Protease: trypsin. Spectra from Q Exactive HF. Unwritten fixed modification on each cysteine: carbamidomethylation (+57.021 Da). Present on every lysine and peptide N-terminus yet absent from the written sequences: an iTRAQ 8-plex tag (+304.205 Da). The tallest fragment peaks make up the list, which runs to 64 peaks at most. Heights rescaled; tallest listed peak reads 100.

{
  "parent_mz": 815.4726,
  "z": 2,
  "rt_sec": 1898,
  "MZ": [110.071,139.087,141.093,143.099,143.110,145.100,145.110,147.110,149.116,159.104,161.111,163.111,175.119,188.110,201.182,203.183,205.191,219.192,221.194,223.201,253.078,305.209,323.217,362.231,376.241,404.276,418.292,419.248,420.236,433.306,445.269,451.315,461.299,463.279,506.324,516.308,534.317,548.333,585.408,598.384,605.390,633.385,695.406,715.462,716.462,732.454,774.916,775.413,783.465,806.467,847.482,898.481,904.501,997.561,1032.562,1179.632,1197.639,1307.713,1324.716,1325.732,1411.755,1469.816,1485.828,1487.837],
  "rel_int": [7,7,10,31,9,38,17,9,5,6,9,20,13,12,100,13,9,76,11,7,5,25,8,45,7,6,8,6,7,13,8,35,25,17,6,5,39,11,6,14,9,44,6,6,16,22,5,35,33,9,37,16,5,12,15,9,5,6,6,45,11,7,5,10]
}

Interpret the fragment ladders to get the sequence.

A precursor at m/z 815.4726 with charge 2+ means a neutral mass of 1628.931 Da.

y series, C-terminal end first, starting from the mass of water plus a proton (19.018):
y1 451.315: +432.297 = K(+304.21)
y2 598.384: +147.069 = F
y4 783.465: +185.081 = a gap consistent with A + N, or G + Q
y5 898.481: +115.016 = D
y6 997.561: +99.080 = V
Subtract the last y ion from the whole peptide (MH+): 632.38 = a gap that this step does not resolve

The b ions, taken from the N-terminus, build up from a proton (1.007):
b1 362.231: +361.224 = G with the terminal +304.21
b2 463.279: +101.048 = T
b3 534.317: +71.038 = A
b4 633.385: +99.068 = V
b5 732.454: +99.069 = V
b6 847.482: +115.028 = D
b7 904.501: +57.019 = G
b8 1032.562: +128.061 = Q
b9 1179.632: +147.070 = F
Spacing between the final b ion and MH+ minus water: 432.30 = K(+304.21)

Calculated mass 1628.935 Da; matched peptide GTAVVDGQFK.

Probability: 99%
Identified fragments:
451.32 → y1
598.38 → y2
783.47 → y4
898.48 → y5
997.56 → y6
362.23 → b1
463.28 → b2
534.32 → b3
633.39 → b4
732.45 → b5
847.48 → b6
904.50 → b7
1032.56 → b8
1179.63 → b9
433.31 → y1-H2O
445.27 → b2-H2O
516.31 → b3-H2O
506.32 → a3
605.39 → a4
806.47 → prec-H2O++
305.21 → intact tag